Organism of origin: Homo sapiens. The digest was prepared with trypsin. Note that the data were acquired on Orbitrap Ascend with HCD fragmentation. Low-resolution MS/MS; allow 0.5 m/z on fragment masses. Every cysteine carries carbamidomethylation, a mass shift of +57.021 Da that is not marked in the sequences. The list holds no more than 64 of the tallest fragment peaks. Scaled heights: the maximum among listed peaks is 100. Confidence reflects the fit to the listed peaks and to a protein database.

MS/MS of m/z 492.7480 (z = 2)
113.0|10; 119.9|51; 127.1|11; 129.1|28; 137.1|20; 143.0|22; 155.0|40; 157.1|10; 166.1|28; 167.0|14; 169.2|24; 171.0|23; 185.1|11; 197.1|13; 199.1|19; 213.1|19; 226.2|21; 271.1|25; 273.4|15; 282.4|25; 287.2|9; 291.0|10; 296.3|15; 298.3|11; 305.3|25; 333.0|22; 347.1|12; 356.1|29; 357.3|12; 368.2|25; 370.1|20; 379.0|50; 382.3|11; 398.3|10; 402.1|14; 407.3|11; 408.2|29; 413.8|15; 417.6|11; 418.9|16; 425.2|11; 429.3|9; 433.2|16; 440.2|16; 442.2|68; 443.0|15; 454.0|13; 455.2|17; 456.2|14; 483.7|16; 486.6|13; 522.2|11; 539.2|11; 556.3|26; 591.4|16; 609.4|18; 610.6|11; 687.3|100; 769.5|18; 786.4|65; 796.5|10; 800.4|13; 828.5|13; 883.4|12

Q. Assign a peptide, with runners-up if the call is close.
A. TPVMNSEAK[+8.0142], 0.99

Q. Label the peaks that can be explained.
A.
137.1 y1-H2O
155.0 y1
171.0 a2
199.1 b2
226.2 y2
298.3 b3
425.2 y4-NH3
429.3 b4
442.2 y4
443.0 y4+i
483.7 precursor-H2O^2
539.2 y5-NH3
556.3 y5
687.3 y6
786.4 y7
883.4 y8

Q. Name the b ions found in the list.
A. b2, b3 and b4.

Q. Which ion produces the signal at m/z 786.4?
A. m/z 786.4 is labelled y7, which refers to the last 7 residues (VMNSEAK), charge 1+.

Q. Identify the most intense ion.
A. The signal at m/z 687.3 corresponds to y6, namely the last 6 residues (MNSEAK), charge 1+.

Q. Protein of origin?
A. WD repeat-containing protein 43 (WDR43, Q15061), residues 394 to 402.